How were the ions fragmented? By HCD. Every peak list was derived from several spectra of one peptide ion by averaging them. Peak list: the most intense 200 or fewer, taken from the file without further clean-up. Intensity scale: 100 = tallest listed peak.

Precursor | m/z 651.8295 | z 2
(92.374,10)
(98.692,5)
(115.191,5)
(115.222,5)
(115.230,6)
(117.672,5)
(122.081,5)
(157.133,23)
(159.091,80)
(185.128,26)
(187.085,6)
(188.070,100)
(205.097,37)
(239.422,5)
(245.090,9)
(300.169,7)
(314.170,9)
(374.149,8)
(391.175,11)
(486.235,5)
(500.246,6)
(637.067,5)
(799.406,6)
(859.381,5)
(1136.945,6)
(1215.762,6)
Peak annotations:
y1 +W: 205.097
y2 +W: 391.175
b2 +AL: 185.128
b3 +E: 314.170
b4 +W: 500.246
y1-H2O: 187.085
a2: 157.133
internal WL: 300.169
internal WLAD: 486.235
imm W: 159.091
Assignment: ALEWLADIWW 99%
Modified residues: none
Molecular formula: C66H87N13O15
Monoisotopic mass: 1301.6445 Da
Intensity explained: 52%
Cleavages seen: 5 of 9
Stretches of unproven order: A1-L2, L5-I8